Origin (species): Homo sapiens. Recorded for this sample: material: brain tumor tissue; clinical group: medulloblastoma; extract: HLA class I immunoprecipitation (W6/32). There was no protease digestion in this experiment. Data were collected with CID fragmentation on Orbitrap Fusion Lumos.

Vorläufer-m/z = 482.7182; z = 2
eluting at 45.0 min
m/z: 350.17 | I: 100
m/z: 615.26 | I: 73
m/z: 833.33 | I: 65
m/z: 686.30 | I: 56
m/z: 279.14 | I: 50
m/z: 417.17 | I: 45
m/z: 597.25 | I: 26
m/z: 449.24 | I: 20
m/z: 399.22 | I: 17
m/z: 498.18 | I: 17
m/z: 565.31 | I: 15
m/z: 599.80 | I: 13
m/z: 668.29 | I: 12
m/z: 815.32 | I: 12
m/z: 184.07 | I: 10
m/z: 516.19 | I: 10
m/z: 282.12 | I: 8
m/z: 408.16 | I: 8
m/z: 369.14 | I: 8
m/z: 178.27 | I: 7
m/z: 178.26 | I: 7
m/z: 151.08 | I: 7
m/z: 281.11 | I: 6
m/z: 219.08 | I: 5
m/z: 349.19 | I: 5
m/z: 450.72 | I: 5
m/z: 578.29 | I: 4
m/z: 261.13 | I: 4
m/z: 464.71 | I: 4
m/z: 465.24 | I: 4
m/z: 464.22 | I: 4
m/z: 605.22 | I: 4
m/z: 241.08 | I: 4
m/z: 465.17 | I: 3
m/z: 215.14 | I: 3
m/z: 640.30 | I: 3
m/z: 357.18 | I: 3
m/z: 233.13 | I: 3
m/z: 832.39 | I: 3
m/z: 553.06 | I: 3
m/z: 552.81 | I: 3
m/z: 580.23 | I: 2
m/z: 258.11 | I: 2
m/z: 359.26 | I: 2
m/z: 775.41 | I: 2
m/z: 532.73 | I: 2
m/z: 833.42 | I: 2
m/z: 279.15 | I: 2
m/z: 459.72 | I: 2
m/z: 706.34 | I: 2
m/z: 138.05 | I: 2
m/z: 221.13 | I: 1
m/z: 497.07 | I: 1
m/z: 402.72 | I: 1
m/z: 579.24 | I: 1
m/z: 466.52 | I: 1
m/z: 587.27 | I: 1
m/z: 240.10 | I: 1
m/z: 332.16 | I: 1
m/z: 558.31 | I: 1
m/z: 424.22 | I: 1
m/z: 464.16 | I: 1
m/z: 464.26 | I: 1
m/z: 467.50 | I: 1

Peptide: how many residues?
The peptide has 8 residues.

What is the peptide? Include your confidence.
1) EEQEVAM(+15.99)L [99%]

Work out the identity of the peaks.
279.14  y2+
350.17  y3+
449.24  y4+
578.29  y5+
706.34  y6+
516.19  b4+
615.26  b5+
686.30  b6+
833.33  b7+
215.14  y2-CH4SO+
261.13  y2-H2O+
332.16  y3-H2O+
241.08  b2-H2O+
369.14  b3-H2O+
498.18  b4-H2O+
597.25  b5-H2O+
668.29  b6-H2O+
815.32  b7-H2O+
587.27  a5+
450.72  p-CH4SO++
219.08  AM(+15.99) internal
240.10  EQ-H2O internal
258.11  EQ internal
357.18  QEV internal

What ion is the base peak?
The ion y3+ gives the peak at m/z 350.17; it corresponds to the last 3 residues (AML), charge 1+.

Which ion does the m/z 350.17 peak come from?
That peak, m/z 350.17, is y3+: the last 3 residues (AML), charge 1+.